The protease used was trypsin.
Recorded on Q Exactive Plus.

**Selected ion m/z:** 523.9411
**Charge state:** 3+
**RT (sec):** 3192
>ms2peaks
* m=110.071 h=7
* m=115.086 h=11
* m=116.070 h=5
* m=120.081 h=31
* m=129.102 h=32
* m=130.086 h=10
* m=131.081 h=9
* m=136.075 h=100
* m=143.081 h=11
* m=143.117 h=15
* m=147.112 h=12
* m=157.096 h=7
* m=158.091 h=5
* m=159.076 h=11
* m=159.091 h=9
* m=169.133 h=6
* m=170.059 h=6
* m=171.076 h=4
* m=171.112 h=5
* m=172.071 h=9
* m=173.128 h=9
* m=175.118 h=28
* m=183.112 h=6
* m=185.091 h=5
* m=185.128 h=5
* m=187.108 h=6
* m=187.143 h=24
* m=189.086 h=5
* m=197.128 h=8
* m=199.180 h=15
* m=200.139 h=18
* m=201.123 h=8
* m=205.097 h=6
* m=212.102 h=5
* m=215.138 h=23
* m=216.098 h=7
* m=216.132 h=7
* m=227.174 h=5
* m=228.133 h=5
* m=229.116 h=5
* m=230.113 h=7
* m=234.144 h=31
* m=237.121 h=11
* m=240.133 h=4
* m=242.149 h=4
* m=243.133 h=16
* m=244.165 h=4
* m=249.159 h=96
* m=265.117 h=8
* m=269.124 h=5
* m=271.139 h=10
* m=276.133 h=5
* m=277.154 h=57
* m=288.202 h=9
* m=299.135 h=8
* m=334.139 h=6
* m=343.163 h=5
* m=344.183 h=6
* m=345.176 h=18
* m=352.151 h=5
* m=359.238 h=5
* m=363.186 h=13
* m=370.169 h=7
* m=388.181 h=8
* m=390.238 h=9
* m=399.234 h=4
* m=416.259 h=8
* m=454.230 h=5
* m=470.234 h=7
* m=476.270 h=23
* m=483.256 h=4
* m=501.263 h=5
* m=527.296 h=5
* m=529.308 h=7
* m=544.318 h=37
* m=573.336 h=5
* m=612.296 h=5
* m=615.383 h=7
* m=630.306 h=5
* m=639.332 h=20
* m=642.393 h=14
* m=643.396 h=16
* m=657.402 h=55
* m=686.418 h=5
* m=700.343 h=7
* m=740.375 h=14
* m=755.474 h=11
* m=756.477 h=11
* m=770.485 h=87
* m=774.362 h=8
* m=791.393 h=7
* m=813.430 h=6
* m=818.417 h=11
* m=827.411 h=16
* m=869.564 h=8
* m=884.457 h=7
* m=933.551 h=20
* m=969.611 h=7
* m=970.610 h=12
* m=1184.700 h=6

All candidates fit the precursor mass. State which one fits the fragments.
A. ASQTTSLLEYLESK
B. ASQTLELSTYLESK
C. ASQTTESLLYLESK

Choice B, ASQTLELSTYLESK.

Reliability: 0.99
Peak annotations:
129.102 → y1-H2O+
130.086 → y1-NH3+
131.081 → a2+
136.075 → Imm-Y
147.112 → y1+
159.076 → b2+
216.132 → y2-H2O+
234.144 → y2+
269.124 → b3-H2O+
334.139 → internal-STY-H2O
344.183 → internal-TLE
345.176 → y3-H2O+
352.151 → internal-STY
363.186 → y3+
370.169 → b4-H2O+
388.181 → b4+
476.270 → y4+
483.256 → b5-H2O+
501.263 → b5+
612.296 → b6-H2O+
630.306 → b6+
639.332 → y5+
740.375 → y6+
827.411 → y7+
Probable co-eluting peptide: VGNIDVTLILERPK/3 at m/z 522.98, with b2+ 157.096, y2+ 244.165, b3+ 271.139, y4+ 529.308, y5+ 642.393, y6+ 755.474, y8+ 969.611